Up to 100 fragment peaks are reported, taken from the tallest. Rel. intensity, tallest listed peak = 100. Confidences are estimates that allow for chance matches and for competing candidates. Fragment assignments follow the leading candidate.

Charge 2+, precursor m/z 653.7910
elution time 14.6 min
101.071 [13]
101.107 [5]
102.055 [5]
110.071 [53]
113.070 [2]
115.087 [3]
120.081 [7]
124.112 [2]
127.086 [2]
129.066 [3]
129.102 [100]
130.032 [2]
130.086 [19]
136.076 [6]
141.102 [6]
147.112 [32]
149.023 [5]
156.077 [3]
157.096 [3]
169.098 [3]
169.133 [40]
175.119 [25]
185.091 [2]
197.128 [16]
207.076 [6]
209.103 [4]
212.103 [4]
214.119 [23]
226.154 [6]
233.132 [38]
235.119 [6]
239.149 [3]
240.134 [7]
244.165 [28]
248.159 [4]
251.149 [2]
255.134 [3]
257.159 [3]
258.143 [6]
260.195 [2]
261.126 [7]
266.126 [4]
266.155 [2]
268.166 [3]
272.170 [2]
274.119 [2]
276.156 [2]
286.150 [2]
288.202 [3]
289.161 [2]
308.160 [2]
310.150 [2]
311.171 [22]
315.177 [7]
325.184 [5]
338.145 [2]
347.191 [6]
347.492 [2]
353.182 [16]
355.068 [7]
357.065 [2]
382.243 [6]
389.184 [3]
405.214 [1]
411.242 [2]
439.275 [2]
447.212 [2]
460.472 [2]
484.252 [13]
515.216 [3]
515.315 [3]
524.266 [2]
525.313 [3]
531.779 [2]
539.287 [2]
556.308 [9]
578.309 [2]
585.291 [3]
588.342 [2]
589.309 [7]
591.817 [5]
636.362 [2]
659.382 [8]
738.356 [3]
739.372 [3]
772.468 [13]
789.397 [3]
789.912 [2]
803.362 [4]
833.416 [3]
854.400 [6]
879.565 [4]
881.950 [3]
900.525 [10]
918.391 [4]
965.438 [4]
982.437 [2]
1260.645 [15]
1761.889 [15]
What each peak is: 129.102 = y1-H2O | 110.071 = immonium H | 233.132 = a2 | 147.112 = y1 | 130.086 = y1-NH3 | 197.128 = b2-CH4SO | 101.071 = immonium Q | 484.252 = y4 | 261.126 = b2 | 854.400 = y8-CH4SO | 347.191 = y3 | 258.143 = y2-H2O | 102.055 = immonium E | 101.107 = immonium K | 325.184 = b3-CH4SO | 803.362 = y7 | 918.391 = y8 | 739.372 = y7-CH4SO | 515.216 = y9-NH3++ | 585.291 = y5 | 389.184 = b3 | 310.150 = int(ATH) | 276.156 = y2 | 338.145 = int(HAE)
Hits: {"M[Oxidation]LQDM[Oxidation]ATHAEK": "secure"}
PTMs: oxidation on M1 and oxidation on M5 | Chemical formula: C52H87N15O20S2 | Monoisotopic mass: 1305.5693 Da | Mass error: -1.4 ppm | Cleavages seen: 8 of 10 | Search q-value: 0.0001 | Organism: Schistosoma mansoni | Residues whose order the peaks leave open: M1-L2, M5-A6

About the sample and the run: Sample source (organism): Schistosoma mansoni. Sample details: material: male head; time: adult, 45 days after mouse infection; sex: male. Proteins were subjected to digestion with trypsin.